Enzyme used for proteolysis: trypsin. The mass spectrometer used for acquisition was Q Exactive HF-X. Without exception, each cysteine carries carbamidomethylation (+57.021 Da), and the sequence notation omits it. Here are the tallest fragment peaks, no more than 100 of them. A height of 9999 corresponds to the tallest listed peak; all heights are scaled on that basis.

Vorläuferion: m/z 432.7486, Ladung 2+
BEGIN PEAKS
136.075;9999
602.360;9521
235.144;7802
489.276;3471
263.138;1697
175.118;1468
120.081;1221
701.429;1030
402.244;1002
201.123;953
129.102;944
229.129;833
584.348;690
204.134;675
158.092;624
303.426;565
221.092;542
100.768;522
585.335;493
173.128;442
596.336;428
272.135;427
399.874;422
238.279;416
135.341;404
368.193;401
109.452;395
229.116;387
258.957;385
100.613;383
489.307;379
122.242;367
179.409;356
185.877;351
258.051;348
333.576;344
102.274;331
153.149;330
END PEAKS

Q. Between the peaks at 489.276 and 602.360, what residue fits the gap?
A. That is a gap of 113.084, so it matches leucine or isoleucine (L/I) (residue mass 113.084).

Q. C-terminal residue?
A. That is arginine (R).

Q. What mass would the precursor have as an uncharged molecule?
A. The expression (m/z − 1.00728) × 2 evaluates to 863.483 Da.

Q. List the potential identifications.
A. YVLSLNR
Reliability: 99%

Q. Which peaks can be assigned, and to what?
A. {"136.075": "Imm-Y", "158.092": "y(1)-NH3", "173.128": "int(LS-CO)", "175.118": "y(1)", "201.123": "int(LS)", "235.144": "a(2)", "263.138": "b(2)", "272.135": "y(2)-NH3", "402.244": "y(3)", "489.276": "y(4)", "584.348": "y(5)-H2O", "585.335": "y(5)-NH3", "602.360": "y(5)", "701.429": "y(6)"}